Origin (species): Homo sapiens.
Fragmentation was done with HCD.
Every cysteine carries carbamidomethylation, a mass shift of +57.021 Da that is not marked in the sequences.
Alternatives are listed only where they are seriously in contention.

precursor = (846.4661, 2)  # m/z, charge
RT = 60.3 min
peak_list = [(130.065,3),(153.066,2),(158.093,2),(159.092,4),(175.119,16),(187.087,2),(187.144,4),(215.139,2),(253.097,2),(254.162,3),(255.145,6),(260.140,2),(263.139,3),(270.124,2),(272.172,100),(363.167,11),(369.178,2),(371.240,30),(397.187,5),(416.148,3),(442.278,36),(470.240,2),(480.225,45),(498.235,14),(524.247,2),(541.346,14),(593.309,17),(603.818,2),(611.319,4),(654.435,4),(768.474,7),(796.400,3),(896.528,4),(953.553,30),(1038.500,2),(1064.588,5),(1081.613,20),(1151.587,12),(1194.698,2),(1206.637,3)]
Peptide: [Gln->pyro-Glu]-QVWTLQGQNLVAVPR, high
PTMs: cyclisation to pyroglutamate on the N-terminus | Mass error: +1.3 ppm | Protein's organism: Homo sapiens
Fragment matches:
175.12 y(1)
272.17 y(2)
371.24 y(3)
442.28 y(4)
541.35 y(5)
654.44 y(6)
768.47 y(7)
896.53 y(8)
953.55 y(9)
1081.61 y(10)
1194.70 y(11)
397.19 b(3)
498.24 b(4)
611.32 b(5)
796.40 b(7)
1038.50 b(9)
1151.59 b(10)
158.09 y(1)-NH3
254.16 y(2)-H2O
255.15 y(2)-NH3
1064.59 y(10)-NH3
480.23 b(4)-H2O
593.31 b(5)-H2O
470.24 a(4)
187.14 int(TL-CO)
215.14 int(TL)
159.09 Imm-W